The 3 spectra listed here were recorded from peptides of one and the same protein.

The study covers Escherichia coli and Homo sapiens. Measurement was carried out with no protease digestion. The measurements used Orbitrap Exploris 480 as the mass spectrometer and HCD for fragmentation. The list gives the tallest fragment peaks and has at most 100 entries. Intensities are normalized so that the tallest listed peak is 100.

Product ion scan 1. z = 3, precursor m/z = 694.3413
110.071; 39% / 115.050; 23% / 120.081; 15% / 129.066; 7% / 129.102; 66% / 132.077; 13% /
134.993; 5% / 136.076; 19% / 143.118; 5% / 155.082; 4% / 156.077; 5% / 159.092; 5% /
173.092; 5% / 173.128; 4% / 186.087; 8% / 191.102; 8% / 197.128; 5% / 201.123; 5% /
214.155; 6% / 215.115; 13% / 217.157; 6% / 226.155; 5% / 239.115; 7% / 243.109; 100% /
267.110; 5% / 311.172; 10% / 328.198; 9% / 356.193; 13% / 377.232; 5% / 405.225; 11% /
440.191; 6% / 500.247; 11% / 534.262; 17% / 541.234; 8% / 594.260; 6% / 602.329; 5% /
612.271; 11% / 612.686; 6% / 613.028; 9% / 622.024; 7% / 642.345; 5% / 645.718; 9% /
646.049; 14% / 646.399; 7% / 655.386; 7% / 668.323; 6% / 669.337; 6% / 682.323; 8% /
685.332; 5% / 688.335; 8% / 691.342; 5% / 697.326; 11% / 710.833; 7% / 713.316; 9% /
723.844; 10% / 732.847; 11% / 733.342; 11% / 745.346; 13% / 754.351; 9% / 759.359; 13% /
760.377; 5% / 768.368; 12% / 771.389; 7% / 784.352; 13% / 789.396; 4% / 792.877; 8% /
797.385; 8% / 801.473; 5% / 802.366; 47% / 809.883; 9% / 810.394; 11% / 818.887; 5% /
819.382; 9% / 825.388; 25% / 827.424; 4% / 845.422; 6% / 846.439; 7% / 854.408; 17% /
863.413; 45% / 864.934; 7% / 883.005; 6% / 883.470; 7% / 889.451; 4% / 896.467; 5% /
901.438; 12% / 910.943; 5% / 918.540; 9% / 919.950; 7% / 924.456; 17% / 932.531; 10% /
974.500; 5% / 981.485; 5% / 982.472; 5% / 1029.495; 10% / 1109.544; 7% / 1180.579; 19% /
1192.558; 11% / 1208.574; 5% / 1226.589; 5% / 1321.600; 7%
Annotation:
y2 +TA: 191.102
y5 +HTA: 500.247
y8 +GST: 745.346
y9 +G: 802.366
y10 +V: 901.438
y12 +GA: 1029.495
y13 +Y: 1192.558
y14 +E: 1321.600
y18 2+: 863.413
y19 2+ +L: 919.950
b2 +GG: 115.050
b3 +Q: 243.109
b4 +L: 356.193
b9: 889.451
b11 +YG: 1109.544
b12 +A: 1180.579
y2-H2O: 173.092
y9-H2O: 784.352
y18-H2O 2+: 854.408
y19-H2O 2+: 910.943
a3: 215.115
a4: 328.198
int GA: 129.066
int PG: 155.082
int GQ: 186.087
int TH: 239.115
int HE: 267.110
int PGLH: 405.225
int PGLHEY: 697.326
immonium H: 110.071
immonium Y: 136.076
Putative peptide: GGQLPGLHEYGAVGGSTHTATA
Probability correct: 99%

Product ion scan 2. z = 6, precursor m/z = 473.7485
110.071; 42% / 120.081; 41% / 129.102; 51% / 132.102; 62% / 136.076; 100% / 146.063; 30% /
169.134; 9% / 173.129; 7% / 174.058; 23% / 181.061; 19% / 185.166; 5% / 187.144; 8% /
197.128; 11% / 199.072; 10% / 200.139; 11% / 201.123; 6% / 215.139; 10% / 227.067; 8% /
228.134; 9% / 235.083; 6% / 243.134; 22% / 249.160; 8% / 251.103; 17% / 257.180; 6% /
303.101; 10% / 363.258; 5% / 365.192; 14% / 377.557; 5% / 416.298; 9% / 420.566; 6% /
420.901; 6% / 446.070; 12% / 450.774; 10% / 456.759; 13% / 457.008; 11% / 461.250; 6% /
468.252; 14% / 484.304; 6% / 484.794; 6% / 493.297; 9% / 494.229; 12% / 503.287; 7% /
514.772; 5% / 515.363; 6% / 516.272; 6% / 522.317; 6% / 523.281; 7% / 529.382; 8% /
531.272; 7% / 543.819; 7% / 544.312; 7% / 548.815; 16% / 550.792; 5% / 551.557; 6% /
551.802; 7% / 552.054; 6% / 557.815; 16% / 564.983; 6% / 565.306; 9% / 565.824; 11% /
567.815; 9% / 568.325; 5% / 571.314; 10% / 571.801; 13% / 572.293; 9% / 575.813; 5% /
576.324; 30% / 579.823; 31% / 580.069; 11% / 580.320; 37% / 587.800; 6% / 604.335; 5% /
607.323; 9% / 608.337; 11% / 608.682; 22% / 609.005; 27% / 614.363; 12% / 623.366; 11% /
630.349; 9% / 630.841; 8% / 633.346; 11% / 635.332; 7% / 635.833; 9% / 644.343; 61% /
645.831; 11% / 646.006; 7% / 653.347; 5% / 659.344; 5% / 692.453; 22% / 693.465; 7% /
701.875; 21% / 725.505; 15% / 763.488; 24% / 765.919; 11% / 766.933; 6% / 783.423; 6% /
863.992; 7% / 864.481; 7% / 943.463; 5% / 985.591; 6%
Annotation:
y1 +L: 132.102
y3 +RK: 416.298
y4 +I: 529.382
y6 +AY: 763.488
y7 2+ +H: 450.774
y10 2+ +MSF: 633.346
y11 2+ +H: 701.875
y11 3+: 468.252
y12 2+ +K: 765.919
y14 3+ +PV: 576.324
y3-NH3 2+: 200.139
b2-H2O: 227.067
int LNH: 365.192
immonium H: 110.071
immonium F: 120.081
immonium Y: 136.076
Putative peptide: EDYLNHLEPPVKHMSFHAYIRKL
Probability correct: 99%

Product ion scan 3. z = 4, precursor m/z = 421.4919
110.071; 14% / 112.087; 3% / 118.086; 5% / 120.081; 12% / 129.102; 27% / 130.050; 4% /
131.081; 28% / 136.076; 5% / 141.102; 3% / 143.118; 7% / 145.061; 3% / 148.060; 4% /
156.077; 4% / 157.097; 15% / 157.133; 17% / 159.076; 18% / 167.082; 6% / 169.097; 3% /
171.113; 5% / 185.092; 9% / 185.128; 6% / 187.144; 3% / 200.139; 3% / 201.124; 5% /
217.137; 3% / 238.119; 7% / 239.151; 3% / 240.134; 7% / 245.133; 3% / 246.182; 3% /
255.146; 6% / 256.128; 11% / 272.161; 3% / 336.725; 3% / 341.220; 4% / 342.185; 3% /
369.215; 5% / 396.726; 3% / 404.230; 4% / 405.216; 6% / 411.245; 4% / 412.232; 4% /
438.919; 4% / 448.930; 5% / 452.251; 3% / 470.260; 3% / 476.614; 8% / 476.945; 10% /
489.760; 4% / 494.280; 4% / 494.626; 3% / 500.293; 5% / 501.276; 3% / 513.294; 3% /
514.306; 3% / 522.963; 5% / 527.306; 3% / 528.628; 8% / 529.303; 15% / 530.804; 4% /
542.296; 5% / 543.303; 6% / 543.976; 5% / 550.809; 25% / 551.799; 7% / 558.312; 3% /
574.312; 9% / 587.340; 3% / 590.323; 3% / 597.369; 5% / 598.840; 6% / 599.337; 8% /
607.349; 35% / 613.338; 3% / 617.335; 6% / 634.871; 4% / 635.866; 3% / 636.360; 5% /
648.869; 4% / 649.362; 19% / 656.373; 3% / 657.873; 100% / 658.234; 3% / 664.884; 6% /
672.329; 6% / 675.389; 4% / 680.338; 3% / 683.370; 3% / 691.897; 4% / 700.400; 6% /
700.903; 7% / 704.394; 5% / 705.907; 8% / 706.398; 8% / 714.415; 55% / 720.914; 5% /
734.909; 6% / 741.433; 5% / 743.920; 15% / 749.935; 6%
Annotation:
y1 +V: 118.086
y2 +H: 255.146
y3 +R: 411.245
y4 +Y: 574.312
y8 2+: 550.809
y9 2+ +L: 607.349
y10 2+ +T: 657.873
y10 3+: 438.919
y11 2+ +I: 714.415
y11 3+: 476.614
y12 2+ +A: 749.935
y12 3+: 500.293
y13 3+ +S: 529.303
b2 +PS: 185.092
b3 +A: 256.128
b4 +I: 369.215
b5 +T: 470.260
b12 3+: 476.945
y8-NH3 2+: 542.296
y9-NH3 2+: 598.840
y10-H2O 2+: 648.869
y10-NH3 2+: 649.362
b2-H2O: 167.082
b3-H2O: 238.119
b5-H2O: 452.251
b12-H2O 2+: 705.907
b12-NH3 2+: 706.398
a2: 157.097
a4: 341.220
int SA-CO: 131.081
int AI-CO: 157.133
int SA: 159.076
int AI: 185.128
int SAI: 272.161
int NRQK: 527.306
immonium H: 110.071
immonium R-NH3: 112.087
immonium Y: 136.076
y9-NH3 2+ 13C: 599.337
Putative peptide: PSAITLNRQKYRHV
Probability correct: 99%

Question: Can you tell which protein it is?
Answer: Nuclear protein localization protein 4 homolog (NPLOC4, Q8TAT6, Homo sapiens).

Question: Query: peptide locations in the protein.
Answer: EDYLNHLEPPVKHMSFHAYIRKL (149-171), PSAITLNRQKYRHV (210-223), GGQLPGLHEYGAVGGSTHTATA (560-581).

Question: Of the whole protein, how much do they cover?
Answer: 59 out of 608 residues (10%).